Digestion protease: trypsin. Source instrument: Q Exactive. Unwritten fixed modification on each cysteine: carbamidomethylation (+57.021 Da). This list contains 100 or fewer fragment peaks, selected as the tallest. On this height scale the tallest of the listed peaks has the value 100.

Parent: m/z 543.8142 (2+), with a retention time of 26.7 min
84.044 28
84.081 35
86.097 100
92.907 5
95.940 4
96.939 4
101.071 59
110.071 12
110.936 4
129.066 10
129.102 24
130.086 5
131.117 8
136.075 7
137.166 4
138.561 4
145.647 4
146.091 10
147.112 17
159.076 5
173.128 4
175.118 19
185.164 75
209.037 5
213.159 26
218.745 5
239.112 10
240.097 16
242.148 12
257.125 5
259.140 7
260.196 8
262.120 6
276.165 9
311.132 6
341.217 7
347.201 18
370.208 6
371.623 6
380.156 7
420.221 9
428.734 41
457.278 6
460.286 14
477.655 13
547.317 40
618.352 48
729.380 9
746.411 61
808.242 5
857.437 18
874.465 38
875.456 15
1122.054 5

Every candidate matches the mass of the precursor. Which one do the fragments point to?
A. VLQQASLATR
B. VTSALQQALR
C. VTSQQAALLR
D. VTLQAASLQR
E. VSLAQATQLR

Chosen: A (VLQQASLATR).

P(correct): 99%
Ion assignments: 86.097 imm L/I; 185.164 a2; 746.411 y7; 101.071 imm Q; 618.352 y6; 428.734 y8-H2O 2+; 547.317 y5; 874.465 y8; 84.044 imm Q-NH3; 213.159 b2; 175.118 y1; 857.437 y8-NH3; 347.201 y3; 460.286 y4; 242.148 internal LQ; 276.165 y2; 729.380 y7-NH3; 341.217 b3; 259.140 y2-NH3; 370.208 internal LQQ; 159.076 internal AS; 257.125 internal QQ